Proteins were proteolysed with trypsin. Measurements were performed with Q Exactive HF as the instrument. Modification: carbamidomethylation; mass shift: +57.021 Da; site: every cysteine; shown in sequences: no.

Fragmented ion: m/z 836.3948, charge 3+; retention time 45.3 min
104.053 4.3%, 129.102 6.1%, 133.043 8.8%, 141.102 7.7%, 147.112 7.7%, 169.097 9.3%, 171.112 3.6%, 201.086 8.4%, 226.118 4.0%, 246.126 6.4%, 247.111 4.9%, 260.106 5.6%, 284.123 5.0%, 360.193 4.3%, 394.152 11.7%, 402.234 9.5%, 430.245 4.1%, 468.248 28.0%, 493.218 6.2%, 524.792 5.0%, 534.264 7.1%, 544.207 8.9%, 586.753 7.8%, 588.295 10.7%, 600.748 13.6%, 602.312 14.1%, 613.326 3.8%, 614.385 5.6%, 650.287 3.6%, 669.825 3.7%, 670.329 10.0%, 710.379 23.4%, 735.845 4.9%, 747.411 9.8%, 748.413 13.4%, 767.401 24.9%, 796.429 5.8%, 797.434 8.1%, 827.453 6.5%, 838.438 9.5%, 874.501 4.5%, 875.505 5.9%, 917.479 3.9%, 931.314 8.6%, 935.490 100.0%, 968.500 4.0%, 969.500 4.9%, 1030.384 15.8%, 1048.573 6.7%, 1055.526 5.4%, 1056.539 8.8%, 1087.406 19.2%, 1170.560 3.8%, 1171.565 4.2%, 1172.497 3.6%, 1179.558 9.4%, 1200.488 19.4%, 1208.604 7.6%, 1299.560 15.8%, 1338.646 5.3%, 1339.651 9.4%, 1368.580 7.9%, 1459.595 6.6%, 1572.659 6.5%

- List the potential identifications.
  STCDHSNDIGLVCLPAGPPNPSAK
Probability correct: 0.99

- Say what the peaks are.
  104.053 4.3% ?, 129.102 6.1% y1-H2O, 133.043 8.8% Imm-C(cam), 141.102 7.7% PA-CO internal, 147.112 7.7% y1, 169.097 9.3% PA internal, 171.112 3.6% IG internal, 201.086 8.4% ?, 226.118 4.0% PAG internal, 246.126 6.4% ?, 247.111 4.9% ?, 260.106 5.6% VC internal, 284.123 5.0% ?, 360.193 4.3% ?, 394.152 11.7% ?, 402.234 9.5% y4, 430.245 4.1% ?, 468.248 28.0% y10++, 493.218 6.2% ?, 524.792 5.0% y11++, 534.264 7.1% PAGPPN internal, 544.207 8.9% b10++, 586.753 7.8% ?, 588.295 10.7% ?, 600.748 13.6% b11++, 602.312 14.1% ?, 613.326 3.8% y6, 614.385 5.6% ?, 650.287 3.6% b12++, 669.825 3.7% ?, 670.329 10.0% ?, 710.379 23.4% y7, 735.845 4.9% ?, 747.411 9.8% ?, 748.413 13.4% ?, 767.401 24.9% y8, 796.429 5.8% ?, 797.434 8.1% ?, 827.453 6.5% ?, 838.438 9.5% y9, 874.501 4.5% ?, 875.505 5.9% ?, 917.479 3.9% y10-H2O, 931.314 8.6% ?, 935.490 100.0% y10, 968.500 4.0% ?, 969.500 4.9% ?, 1030.384 15.8% b9, 1048.573 6.7% y11, 1055.526 5.4% ?, 1056.539 8.8% ?, 1087.406 19.2% b10, 1170.560 3.8% ?, 1171.565 4.2% ?, 1172.497 3.6% a11, 1179.558 9.4% ?, 1200.488 19.4% b11, 1208.604 7.6% y12, 1299.560 15.8% b12, 1338.646 5.3% ?, 1339.651 9.4% ?, 1368.580 7.9% ?, 1459.595 6.6% b13, 1572.659 6.5% b14